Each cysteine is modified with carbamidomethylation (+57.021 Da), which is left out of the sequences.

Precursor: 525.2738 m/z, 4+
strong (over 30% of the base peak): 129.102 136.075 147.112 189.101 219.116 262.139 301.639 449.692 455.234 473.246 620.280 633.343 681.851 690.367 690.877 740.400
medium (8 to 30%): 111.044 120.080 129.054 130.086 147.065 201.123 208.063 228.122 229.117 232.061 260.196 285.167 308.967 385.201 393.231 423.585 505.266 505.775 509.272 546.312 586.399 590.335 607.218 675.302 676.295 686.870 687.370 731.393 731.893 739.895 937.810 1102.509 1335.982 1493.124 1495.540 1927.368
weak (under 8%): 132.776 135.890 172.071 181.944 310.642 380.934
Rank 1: RQSTM(ox)VNSSNYLDRGILK [0.99]
Mods: oxidation on M5
Molecular formula: C87H148N28O30S
Calculated monoisotopic mass: 2097.0637 Da
Share of listed intensity explained: 55%
Cleavages seen: 9 of 17
Protein match: DEP domain-containing protein 7 (DEPDC7, Q96QD5)
Position in protein: 238-255
Stretches of unproven order: R1-Q2, S3-T4, N10-D13, R14-I16
Peak annotations: 129.102: y1-H2O, 130.086: y1-NH3, 136.075: immonium Y, 147.112: y1, 201.123: LD-CO internal, 228.122: b4-H2O++, 229.117: LD internal, 260.196: y2, 285.167: b2, 301.639: b5-H2O++, 310.642: b5++, 455.234: b4-H2O, 473.246: b4, 509.272: p-CH4SO++++, 546.312: y9++, 586.399: y5, 620.280: b5, 633.343: y11++, 681.851: y12-NH3++, 690.367: y12++, 731.393: y13-NH3++, 731.893: y13-NH3++ 13C, 739.895: y13++

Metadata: Source species: Homo sapiens. Proteins were proteolysed with trypsin. Dissociation method: HCD.